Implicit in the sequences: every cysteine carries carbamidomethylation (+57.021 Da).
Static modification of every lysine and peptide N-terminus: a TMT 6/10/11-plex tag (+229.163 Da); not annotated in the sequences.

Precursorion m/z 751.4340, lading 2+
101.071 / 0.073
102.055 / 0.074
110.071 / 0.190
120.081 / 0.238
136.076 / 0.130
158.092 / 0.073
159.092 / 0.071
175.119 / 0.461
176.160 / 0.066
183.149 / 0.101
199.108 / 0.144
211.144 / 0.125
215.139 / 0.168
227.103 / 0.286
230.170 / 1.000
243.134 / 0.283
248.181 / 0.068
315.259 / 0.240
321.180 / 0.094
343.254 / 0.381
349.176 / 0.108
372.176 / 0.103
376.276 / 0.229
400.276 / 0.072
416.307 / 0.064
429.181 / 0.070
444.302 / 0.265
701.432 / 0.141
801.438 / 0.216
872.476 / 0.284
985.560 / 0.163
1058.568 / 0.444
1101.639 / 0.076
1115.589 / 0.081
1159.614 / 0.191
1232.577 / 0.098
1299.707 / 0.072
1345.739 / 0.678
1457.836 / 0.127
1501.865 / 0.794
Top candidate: LTPMEALLQTR (high)
Matched intensity: 58%
Protein: Dual E2 ubiquitin-conjugating enzyme/E3 ubiquitin-protein ligase BIRC6 (BIRC6, Q9NR09)
Residues: 1485-1495
Neutral mass: 1500.853 Da
Order not fixed by the main ion series: P3-E5, L8-T10
Matched peaks:
| m/z | ion |
|---|---|
| 230.170 | intact tag |
| 1501.865 | p |
| 175.119 | y1 |
| 1058.568 | y9 |
| 343.254 | b1 |
| 872.476 | b6 |
| 444.302 | b2 |
| 315.259 | a1 |
| 801.438 | b5 |
| 1159.614 | y10 |
| 985.560 | b7 |
| 701.432 | y6 |
| 102.055 | imm E |
| 101.071 | imm Q |
| 158.092 | y1-NH3 |
| 429.181 | internal-PMEA |
| 416.307 | a2 |

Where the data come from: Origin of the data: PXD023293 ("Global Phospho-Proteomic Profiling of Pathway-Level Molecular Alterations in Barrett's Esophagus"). The sample was obtained from Homo sapiens. The sample: material: esophageal biopsy; multiplexed: Barrett's esophagus, paired adjacent normal and non-Barrett's control biopsies. The proteins were cleaved with trypsin. Analysis was carried out on Q Exactive HF-X. Fragment peaks have been charge-reduced to 1+ wherever their charge could be determined.